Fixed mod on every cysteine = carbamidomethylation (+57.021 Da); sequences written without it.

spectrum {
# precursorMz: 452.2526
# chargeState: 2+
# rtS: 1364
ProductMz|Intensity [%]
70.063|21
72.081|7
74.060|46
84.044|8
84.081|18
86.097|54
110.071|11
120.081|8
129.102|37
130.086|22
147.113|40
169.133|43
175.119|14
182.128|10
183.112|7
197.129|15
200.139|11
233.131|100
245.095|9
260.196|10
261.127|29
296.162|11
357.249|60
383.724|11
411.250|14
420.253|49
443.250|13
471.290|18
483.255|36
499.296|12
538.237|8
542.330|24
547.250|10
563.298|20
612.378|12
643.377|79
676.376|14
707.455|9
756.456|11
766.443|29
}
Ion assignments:
147.11  y1+ +K
260.20  y2+ +L
357.25  y3+ +P
471.29  y4+ +N
542.33  y5+ +A
643.38  y6+ +T
756.46  y7+ +L
261.13  b2+ +M[+15.9949]L
547.25  b5+ +TAN
129.10  y1-H2O+
130.09  y1-NH3+
197.13  b2-CH4SO+
483.26  b5-CH4SO+
233.13  a2+
420.25  precursor-CH4SO++
443.25  precursor-H2O++
70.06  immonium P
74.06  immonium T
84.08  immonium K-NH3
86.10  immonium L/I
Top hit: M[+15.9949]LTANPLK - high, 99%
Elemental formula: C39H70N10O12S; Precursor mass error: +1.2 ppm; Intensity explained: 72%; Bond coverage: 7 of 7; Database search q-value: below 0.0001; Taxon: Sordaria macrospora; Stretches of unproven order: none

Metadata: Organism: Sordaria macrospora. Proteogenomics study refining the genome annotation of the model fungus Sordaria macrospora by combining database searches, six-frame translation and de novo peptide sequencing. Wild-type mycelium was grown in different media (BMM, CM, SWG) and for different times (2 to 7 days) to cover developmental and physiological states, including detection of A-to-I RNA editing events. Sample conditions: strain: R19027 (wild type); genotype: wild type; genome: PRJNA391581; material: mycelium; time: 7 days; medium: BMM liquid medium; method: trypsin digestion, pH 8. Protein digestion was performed with trypsin.